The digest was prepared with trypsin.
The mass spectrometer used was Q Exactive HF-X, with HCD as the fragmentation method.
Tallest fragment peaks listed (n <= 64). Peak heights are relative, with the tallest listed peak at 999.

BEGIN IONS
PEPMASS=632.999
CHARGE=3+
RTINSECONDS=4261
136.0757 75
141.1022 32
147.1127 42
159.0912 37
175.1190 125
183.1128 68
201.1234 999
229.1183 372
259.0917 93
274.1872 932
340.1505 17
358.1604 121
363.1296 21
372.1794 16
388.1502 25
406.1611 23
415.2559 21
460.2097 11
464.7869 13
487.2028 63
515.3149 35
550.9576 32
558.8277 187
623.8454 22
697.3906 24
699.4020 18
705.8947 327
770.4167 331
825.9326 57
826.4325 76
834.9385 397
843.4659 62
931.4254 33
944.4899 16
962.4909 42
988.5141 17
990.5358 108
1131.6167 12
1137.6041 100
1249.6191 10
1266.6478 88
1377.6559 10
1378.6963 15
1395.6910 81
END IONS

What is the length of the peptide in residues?
Its length is 16 residues.

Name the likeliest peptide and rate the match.
DLEEFFSTVGKVRDVR
Certainty: secure, 99%
Competing matches: none in contention

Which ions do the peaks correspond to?
| m/z | ion |
|---|---|
| 175.1190 | y1 |
| 201.1234 | a2 |
| 229.1183 | b2 |
| 259.0917 | internal EE |
| 274.1872 | y2 |
| 340.1505 | b3-H2O |
| 358.1604 | b3 |
| 372.1794 | internal LEE |
| 388.1502 | internal EEF-H2O |
| 406.1611 | internal EEF |
| 415.2559 | y7++ |
| 464.7869 | y8++ |
| 487.2028 | b4 |
| 515.3149 | y9++ |
| 558.8277 | y10++ |
| 623.8454 | y11-NH3++ |
| 705.8947 | y12++ |
| 770.4167 | y13++ |
| 825.9326 | y14-H2O++ |
| 826.4325 | y14-NH3++ |
| 834.9385 | y14++ |